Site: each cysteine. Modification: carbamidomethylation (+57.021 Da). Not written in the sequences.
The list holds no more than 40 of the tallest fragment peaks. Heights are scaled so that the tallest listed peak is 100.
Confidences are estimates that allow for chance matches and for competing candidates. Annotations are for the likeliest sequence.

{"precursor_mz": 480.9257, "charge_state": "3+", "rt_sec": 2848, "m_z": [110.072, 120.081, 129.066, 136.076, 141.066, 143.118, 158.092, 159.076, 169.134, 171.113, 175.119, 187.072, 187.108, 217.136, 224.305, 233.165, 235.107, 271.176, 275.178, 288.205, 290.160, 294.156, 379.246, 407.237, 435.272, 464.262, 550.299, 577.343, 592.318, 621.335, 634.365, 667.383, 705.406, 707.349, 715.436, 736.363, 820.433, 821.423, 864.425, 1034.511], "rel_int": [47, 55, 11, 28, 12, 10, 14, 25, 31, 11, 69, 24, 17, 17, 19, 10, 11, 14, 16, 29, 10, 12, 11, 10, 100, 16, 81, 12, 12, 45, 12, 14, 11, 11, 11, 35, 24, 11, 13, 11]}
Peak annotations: 175.119 = y1+ | 288.205 = y2+ | 435.272 = y3+ | 550.299 = y4+ | 621.335 = y5+ | 736.363 = y6+ | 864.425 = y8+ | 171.113 = b2+ | 407.237 = b4+ | 464.262 = b5+ | 577.343 = b6+ | 634.365 = b7+ | 705.406 = b8+ | 820.433 = b9+ | 158.092 = y1-NH3+ | 271.176 = y2-NH3+ | 143.118 = a2+ | 379.246 = a4+ | 129.066 = int GA | 159.076 = int AD-CO | 187.072 = int AD | 294.156 = int GVH | 110.072 = imm. H | 120.081 = imm. F
First choice: LGVHGLGADADFLR
P(correct): 70%
Runners-up: IGVHGLGADADFLR (confidence 25%)

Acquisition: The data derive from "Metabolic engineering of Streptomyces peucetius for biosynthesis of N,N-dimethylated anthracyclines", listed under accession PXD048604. The sample was taken from Streptomyces peucetius subsp. caesius. Proteins were cut into peptides with trypsin. Acquisition details: instrument Q Exactive HF, fragmentation HCD.